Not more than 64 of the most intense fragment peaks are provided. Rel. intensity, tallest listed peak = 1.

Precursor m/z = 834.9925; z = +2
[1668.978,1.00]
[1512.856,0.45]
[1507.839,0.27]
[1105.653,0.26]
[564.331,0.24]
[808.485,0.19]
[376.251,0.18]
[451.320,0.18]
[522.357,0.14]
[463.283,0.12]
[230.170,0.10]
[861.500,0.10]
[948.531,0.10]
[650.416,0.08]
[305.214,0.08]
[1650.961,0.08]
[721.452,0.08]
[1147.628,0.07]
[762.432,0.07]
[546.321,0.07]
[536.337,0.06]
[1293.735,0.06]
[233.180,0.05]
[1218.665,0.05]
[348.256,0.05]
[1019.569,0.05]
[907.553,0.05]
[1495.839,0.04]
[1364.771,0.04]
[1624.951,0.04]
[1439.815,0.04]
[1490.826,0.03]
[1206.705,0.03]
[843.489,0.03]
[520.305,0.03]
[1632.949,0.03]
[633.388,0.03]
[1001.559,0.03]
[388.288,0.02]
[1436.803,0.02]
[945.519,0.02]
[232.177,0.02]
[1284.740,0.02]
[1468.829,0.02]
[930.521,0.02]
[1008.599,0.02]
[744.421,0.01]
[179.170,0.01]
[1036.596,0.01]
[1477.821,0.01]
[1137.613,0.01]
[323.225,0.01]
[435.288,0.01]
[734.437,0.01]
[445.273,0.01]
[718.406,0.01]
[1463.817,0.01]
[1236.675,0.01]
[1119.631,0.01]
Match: [TMTpro]-ASTPTVSAQAK[TMTpro]
Estimated probability: 99%
Mods: a TMTpro tag on the N-terminus and a TMTpro tag on K11
Elemental formula: C60[13C]14H127N15[15N]4O23
Calculated mass: 1667.9703 Da
Precursor error: +0.1 ppm
Backbone bonds with an ion: 10 of 10
Source protein: Nucleolar and coiled-body phosphoprotein 1 isoform X1 (LOC103051274, A0A9F5IX67)
Protein positions: 777-787
Organism: Python bivittatus
Residues whose order the peaks leave open: none
Annotation:
451.320 y1+
522.357 y2+
650.416 y3+
721.452 y4+
808.485 y5+
907.553 y6+
1008.599 y7+
1105.653 y8+
1206.705 y9+
1293.735 y10+
376.251 b1+
463.283 b2+
564.331 b3+
762.432 b5+
861.500 b6+
948.531 b7+
1019.569 b8+
1147.628 b9+
1218.665 b10+
633.388 y3-NH3+
445.273 b2-H2O+
546.321 b3-H2O+
744.421 b5-H2O+
843.489 b6-H2O+
930.521 b7-H2O+
1001.559 b8-H2O+
348.256 a1+
435.288 a2+
536.337 a3+
734.437 a5+
1119.631 a9+
1668.978 p+
305.214 cleaved tag

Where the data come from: In terms of species, the sample is from Python bivittatus. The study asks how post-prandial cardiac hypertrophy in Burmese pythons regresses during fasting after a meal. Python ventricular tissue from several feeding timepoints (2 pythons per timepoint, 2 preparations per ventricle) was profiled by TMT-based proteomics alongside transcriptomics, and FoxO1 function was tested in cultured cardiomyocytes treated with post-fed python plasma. Conditions of this sample: material: heart ventricle tissue; mixed: pooled feeding timepoints (TMT multiplex). Proteolysis was carried out with trypsin. Spectra were acquired on Q Exactive HF-X. Peaks come from MaxQuant's processed lists, in which most multiply charged fragments are given as 1+.